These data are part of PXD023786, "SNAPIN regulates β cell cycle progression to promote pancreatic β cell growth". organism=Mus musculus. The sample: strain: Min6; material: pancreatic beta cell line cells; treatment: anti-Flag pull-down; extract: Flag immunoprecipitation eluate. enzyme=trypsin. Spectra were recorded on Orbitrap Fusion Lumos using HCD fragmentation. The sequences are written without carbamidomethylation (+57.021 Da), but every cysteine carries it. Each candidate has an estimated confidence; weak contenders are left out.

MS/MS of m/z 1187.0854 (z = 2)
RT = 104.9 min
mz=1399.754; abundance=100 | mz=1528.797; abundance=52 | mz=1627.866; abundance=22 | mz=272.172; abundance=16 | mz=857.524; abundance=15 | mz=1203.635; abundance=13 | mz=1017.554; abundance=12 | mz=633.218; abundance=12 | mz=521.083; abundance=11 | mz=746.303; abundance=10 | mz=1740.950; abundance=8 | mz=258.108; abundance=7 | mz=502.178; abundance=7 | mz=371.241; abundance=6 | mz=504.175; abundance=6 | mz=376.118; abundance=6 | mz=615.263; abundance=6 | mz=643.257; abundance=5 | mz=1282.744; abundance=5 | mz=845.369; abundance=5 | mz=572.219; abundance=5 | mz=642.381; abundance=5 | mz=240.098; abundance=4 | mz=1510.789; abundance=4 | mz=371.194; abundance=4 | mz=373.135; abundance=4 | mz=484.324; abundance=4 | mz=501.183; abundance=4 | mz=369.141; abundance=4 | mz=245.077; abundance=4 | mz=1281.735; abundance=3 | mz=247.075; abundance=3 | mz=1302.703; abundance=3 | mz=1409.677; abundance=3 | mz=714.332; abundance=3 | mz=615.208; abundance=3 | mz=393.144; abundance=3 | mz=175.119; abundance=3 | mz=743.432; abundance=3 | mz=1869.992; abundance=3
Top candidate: MDEQELVEPVWCPYLLVPR
ID confidence: 99%
Theoretical neutral mass: 2372.1545 Da | Mass error: +0.7 ppm | Intensity explained: 85% | Backbone bonds with an ion: 15 of 18 | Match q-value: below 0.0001 | Protein match: WD repeat-containing protein 11 (Wdr11, Q8K1X1) | Location: 831-849 | Observed mass: 2372.156 Da
Assignments:
175.119 → y1
240.098 → int. EQ-18
245.077 → int. DE
247.075 → b2
258.108 → int. EQ
272.172 → y2
371.194 → int. QEL
371.241 → y3
373.135 → int. DEQ
376.118 → b3
484.324 → y4
502.178 → int. DEQE
504.175 → b4
615.208 → b5-18
633.218 → b5
746.303 → b6
845.369 → b7
857.524 → y7
1017.554 → y8
1203.635 → y9
1302.703 → y10
1399.754 → y11
1510.789 → y12-18
1528.797 → y12
1627.866 → y13
1740.950 → y14
1869.992 → y15